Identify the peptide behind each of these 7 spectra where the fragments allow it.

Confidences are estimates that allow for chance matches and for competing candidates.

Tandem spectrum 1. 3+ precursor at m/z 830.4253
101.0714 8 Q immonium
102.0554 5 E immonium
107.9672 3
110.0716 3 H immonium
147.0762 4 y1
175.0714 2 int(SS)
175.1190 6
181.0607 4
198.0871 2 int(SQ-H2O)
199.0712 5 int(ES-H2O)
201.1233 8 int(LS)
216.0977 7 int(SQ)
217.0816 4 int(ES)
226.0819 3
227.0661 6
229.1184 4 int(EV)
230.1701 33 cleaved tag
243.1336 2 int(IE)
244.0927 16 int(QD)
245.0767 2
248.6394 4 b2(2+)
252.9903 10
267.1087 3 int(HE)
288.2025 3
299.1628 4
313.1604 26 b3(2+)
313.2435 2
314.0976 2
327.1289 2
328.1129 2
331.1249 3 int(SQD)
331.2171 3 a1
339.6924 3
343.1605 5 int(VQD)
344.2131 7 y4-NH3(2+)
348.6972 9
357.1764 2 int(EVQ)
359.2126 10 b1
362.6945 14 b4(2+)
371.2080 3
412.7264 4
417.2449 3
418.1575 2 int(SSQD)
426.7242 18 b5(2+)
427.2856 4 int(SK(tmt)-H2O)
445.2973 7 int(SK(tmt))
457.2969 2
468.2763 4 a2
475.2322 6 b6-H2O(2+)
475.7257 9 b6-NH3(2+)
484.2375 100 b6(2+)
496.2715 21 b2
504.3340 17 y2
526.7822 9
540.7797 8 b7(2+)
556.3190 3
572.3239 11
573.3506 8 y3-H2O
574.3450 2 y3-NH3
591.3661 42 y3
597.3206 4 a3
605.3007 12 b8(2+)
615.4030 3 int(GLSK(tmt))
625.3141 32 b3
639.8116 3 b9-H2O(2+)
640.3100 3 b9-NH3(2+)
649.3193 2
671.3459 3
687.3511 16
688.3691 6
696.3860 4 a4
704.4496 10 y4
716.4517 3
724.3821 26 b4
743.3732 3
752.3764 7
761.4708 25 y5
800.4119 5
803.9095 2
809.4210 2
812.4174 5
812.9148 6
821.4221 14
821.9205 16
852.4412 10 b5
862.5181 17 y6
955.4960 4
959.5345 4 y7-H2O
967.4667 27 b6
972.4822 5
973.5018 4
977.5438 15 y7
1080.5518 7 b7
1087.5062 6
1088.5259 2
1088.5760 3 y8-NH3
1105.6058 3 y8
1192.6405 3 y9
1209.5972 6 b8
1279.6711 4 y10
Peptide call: (tmt)-EHEVQDIESSQDTGLSK(tmt)Q at M+1
Estimated confidence: very high, 99%
Also possible: none close
Order not fixed by the main ion series: none

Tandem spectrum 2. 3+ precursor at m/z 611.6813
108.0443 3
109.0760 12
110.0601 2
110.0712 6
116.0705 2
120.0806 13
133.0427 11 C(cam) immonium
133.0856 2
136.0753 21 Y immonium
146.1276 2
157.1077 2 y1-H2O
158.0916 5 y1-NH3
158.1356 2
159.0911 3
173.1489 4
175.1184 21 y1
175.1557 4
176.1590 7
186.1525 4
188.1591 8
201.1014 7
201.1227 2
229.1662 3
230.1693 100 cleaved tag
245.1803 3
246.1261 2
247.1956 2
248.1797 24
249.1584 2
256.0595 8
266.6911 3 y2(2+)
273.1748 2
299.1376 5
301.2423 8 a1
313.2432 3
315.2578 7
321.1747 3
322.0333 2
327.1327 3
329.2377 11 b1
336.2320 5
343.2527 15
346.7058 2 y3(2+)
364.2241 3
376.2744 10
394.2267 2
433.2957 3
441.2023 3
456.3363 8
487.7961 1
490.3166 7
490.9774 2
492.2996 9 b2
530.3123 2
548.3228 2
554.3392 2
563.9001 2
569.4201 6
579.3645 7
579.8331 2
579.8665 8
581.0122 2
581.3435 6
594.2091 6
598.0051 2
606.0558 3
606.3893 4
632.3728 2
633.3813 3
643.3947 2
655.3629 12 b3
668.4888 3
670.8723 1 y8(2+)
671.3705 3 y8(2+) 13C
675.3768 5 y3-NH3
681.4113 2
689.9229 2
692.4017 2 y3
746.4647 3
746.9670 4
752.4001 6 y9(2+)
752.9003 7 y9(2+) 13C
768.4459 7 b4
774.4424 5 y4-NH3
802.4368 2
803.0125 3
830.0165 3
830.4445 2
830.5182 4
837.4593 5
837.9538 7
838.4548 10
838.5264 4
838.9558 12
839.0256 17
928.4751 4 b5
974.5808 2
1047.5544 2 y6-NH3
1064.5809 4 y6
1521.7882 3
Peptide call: (tmt)-VYYIC(cam)IVC(cam)K(tmt)R at M+1
Estimated confidence: very high, 99%
Also possible: none close
Order not fixed by the main ion series: I6-V7

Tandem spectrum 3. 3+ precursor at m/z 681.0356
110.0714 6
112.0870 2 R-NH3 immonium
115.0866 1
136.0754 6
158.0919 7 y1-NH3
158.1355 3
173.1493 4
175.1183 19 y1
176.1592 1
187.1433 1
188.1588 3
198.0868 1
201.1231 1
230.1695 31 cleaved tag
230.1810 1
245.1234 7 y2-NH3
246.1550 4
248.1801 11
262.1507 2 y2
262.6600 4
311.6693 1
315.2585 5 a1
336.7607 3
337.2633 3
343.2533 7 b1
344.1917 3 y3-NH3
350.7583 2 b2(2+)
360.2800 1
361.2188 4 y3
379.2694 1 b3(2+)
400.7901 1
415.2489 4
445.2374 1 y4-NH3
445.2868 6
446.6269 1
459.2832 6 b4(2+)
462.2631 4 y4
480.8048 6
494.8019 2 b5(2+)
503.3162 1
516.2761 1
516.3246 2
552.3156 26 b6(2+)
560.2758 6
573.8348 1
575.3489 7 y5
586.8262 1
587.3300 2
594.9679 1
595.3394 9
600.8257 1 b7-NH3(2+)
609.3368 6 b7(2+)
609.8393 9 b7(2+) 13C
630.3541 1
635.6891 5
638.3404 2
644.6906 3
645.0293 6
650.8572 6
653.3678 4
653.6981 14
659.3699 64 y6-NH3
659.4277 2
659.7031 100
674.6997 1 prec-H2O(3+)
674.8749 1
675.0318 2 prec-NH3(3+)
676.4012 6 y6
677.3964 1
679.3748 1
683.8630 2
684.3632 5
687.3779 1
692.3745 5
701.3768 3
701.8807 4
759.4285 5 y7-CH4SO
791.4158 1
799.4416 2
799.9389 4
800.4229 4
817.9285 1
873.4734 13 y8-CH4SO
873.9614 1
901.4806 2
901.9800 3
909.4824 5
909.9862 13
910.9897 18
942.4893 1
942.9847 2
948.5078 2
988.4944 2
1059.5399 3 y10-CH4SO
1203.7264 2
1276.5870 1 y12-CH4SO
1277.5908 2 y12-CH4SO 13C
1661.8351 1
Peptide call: (tmt)-IK(tmt)GC(cam)ADNM(ox)TLTVSR at M+1
Estimated confidence: very high, 99%
Also possible: none close
Order not fixed by the main ion series: none

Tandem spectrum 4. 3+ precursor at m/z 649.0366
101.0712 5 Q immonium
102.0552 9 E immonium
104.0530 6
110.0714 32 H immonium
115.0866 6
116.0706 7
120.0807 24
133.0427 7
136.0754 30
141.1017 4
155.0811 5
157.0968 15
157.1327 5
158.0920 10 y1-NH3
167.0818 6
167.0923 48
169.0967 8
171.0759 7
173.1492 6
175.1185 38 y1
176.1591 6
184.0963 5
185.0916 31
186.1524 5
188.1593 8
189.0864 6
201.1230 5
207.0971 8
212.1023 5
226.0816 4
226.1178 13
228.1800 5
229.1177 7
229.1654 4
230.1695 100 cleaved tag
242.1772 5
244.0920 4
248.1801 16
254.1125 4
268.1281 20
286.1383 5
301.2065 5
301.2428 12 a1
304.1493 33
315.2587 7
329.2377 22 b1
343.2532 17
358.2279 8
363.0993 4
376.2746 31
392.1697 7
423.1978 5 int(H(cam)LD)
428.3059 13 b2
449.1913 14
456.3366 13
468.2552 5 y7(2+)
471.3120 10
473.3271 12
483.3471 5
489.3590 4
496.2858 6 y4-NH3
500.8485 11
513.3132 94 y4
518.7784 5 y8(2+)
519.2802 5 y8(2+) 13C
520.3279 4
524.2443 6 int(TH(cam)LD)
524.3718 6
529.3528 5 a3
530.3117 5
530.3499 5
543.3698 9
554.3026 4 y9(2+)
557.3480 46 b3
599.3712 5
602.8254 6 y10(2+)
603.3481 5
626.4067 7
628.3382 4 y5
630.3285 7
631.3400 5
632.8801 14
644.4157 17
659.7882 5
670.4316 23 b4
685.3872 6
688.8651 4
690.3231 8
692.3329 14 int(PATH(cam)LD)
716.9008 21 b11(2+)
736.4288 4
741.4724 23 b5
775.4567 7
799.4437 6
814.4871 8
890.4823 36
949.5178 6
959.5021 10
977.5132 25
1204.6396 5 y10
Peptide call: (tmt)-VVEIAPATH(cam)LDPQLR
Estimated confidence: moderate, 70%
Also possible: none close

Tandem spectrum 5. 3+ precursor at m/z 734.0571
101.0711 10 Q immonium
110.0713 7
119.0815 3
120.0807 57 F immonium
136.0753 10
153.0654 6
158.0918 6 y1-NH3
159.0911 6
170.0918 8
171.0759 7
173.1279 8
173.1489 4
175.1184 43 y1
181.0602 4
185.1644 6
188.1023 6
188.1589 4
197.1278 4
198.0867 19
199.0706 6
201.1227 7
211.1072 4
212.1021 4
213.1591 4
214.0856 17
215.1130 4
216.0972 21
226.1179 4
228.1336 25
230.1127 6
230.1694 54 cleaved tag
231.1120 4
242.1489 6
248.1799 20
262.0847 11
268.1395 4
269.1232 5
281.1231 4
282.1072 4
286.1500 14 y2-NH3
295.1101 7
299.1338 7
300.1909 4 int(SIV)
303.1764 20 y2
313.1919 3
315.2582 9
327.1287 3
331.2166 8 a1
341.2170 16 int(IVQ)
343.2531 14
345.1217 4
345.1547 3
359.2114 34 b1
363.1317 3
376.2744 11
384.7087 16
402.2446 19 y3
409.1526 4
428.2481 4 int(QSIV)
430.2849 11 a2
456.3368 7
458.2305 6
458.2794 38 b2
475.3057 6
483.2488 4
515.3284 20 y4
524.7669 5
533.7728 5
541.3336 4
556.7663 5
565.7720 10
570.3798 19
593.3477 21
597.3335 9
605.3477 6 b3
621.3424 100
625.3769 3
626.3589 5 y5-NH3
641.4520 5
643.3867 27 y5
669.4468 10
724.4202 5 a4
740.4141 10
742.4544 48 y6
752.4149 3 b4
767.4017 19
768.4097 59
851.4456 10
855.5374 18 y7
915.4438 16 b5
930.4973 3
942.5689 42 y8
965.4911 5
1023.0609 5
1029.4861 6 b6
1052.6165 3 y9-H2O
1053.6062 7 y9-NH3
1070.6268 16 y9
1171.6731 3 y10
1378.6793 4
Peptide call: (tmt)-EVFFM(diox)NTQSIVQLVQR
Estimated confidence: high, 90%
Also possible: none close
Order not fixed by the main ion series: none

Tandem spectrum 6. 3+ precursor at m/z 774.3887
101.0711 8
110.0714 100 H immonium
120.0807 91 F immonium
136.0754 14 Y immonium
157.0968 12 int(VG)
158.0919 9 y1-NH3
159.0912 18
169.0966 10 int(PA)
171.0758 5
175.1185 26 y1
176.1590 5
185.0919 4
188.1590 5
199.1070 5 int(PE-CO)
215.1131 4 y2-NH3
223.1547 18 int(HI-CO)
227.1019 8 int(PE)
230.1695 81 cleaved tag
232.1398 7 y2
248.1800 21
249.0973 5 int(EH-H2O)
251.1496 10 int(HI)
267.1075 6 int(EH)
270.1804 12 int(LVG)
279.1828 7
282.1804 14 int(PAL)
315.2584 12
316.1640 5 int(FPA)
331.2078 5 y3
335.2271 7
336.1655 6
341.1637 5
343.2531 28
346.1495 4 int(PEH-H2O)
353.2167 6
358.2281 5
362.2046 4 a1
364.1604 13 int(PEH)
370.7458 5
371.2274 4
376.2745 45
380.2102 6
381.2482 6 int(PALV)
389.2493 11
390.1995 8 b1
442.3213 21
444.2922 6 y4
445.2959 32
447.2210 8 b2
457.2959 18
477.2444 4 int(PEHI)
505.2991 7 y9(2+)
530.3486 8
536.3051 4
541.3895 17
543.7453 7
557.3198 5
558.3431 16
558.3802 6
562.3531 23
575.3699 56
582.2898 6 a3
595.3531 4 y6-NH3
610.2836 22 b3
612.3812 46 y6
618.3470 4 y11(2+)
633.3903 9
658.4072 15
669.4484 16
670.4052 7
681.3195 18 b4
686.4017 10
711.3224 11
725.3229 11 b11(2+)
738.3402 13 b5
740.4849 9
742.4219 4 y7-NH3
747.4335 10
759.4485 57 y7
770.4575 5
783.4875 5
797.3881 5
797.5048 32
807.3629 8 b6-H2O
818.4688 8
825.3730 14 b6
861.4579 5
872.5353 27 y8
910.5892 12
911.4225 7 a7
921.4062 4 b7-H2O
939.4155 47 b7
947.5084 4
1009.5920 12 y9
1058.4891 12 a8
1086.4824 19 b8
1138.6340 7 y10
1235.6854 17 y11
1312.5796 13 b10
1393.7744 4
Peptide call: (tmt)-C(cam)GYAGSNFPEHIFPALVGR
Estimated confidence: very high, 99%
Also possible: none close
Order not fixed by the main ion series: P14-A15

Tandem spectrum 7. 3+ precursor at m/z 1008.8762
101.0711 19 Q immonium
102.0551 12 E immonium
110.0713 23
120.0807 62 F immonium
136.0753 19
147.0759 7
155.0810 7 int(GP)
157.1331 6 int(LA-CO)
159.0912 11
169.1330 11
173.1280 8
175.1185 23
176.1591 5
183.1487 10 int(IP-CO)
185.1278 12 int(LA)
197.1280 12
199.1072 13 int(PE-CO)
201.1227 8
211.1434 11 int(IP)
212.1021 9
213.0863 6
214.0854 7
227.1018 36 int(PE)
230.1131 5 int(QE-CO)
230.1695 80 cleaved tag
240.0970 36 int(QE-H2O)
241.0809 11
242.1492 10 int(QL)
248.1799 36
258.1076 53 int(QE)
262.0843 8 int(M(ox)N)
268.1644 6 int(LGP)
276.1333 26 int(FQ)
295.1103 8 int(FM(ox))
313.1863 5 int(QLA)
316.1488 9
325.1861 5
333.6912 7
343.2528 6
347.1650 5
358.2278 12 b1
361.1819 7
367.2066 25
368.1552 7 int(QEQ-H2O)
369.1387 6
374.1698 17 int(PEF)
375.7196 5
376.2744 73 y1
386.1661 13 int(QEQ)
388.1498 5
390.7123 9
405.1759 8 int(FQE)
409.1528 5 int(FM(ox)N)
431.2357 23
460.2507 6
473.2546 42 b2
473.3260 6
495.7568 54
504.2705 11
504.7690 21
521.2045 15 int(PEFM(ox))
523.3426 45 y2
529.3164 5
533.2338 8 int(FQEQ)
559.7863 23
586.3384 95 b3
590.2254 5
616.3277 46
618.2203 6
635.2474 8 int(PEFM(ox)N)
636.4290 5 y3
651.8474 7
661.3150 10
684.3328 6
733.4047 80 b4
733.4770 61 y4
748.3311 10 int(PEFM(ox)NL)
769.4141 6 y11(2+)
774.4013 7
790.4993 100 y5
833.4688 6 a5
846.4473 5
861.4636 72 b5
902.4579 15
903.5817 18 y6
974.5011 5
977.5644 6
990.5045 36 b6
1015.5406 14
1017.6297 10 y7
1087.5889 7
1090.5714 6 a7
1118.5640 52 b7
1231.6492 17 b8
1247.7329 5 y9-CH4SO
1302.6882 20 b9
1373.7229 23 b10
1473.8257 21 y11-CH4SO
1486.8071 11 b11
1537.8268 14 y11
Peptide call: (tmt)-QDIFQEQLAAIPEFM(ox)NLGPLFK(tmt) at M+1
Estimated confidence: very high, 98%
Also possible: none close
Order not fixed by the main ion series: P12-M15

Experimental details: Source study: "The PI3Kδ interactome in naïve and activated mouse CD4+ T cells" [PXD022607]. Biological source: Mus musculus. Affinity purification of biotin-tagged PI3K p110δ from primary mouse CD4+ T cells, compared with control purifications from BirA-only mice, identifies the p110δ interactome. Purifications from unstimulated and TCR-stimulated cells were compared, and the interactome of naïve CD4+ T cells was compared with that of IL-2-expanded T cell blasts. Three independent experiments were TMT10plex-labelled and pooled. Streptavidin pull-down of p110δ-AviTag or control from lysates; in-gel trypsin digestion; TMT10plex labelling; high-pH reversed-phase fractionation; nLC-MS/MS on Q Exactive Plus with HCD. Sample conditions: material: CD4+ T cell blasts; extract: streptavidin affinity purification; mixed: p110δ-AviTag vs control pull-down, unstimulated vs TCR-stimulated. The proteins underwent trypsin digestion. The instrument in this experiment was Q Exactive Plus; ions were fragmented by HCD.